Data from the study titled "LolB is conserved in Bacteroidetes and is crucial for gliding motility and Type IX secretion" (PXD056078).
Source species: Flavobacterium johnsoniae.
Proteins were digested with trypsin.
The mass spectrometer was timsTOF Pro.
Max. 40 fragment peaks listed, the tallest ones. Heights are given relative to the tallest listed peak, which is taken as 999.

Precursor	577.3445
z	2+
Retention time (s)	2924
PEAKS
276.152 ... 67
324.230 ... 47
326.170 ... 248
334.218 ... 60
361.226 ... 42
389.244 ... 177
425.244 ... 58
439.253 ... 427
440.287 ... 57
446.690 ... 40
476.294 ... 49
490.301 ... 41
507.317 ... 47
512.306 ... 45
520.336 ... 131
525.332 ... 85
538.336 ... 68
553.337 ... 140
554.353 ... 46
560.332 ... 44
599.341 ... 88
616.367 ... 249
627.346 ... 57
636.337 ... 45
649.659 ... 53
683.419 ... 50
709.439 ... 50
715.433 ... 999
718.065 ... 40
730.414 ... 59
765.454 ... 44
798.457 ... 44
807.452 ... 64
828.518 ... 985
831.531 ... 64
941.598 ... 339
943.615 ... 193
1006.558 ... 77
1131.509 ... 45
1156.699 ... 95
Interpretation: DPLLVNLIEK, probability 0.99
Modified residues: none
Monoisotopic mass: 1152.6754 Da
Intensity explained: 67%
Cleavages seen: 6 of 9
Protein: Efflux transporter, outer membrane factor (OMF) lipoprotein, NodT family (SAMN05444388_104360, A0A1M5MYZ2)
Organism: Flavobacterium johnsoniae
Precursor neutral mass: 1152.674 Da
Ion assignments:
276.152  y_2+
324.230  int PLL
326.170  b_3+
389.244  y_3+
439.253  b_4+
440.287  int LLVN
599.341  y_5-NH3+
616.367  y_5+
715.433  y_6+
765.454  b_7+
828.518  y_7+
941.598  y_8+